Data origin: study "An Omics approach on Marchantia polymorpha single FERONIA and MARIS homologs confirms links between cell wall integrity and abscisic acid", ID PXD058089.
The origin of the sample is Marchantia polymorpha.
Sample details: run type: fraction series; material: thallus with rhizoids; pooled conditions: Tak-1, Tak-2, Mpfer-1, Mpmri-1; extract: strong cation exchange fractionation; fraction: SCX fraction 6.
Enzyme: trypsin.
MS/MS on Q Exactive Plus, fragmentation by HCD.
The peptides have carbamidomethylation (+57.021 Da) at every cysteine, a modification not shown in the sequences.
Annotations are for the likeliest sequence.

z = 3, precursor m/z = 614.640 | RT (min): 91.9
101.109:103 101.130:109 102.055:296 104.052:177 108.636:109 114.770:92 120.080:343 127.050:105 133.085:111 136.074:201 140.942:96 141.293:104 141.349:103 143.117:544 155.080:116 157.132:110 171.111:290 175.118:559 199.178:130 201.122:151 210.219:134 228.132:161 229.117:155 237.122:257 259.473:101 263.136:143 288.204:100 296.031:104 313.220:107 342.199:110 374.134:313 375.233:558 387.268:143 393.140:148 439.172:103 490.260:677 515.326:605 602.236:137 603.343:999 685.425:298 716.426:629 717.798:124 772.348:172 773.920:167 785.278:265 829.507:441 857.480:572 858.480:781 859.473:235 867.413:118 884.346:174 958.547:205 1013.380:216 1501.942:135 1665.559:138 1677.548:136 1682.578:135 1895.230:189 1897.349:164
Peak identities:
  175.118 y1 +R
  288.204 y2 +I
  375.233 y3 +S
  490.260 y4 +D
  603.343 y5 +I
  716.426 y6 +L
  829.507 y7 +L
  958.547 y8 +E
  785.278 b6
  884.346 b7 +V
  1013.380 b8 +E
  237.122 a2
  342.199 int(VEL)
  374.134 int(M(ox)PE)
  102.055 Imm-E
  104.052 Imm-M
  136.074 Imm-Y
Best hit: TYM(ox)PEM(ox)VELLIDSIR
Match confidence: 99%
PTMs: oxidation on M3 and oxidation on M6
Calculated monoisotopic mass: 1840.8951 Da
Share of listed intensity explained: 44%
Backbone bonds with an ion: 9 of 14
Further peaks fit a co-eluting peptide: GLGLEADDLVGDGIQLVR, 3+, precursor 614.00. Ions: b2 171.111, b3 228.132, y3 387.268, y4 515.326, y6 685.425, y8 857.480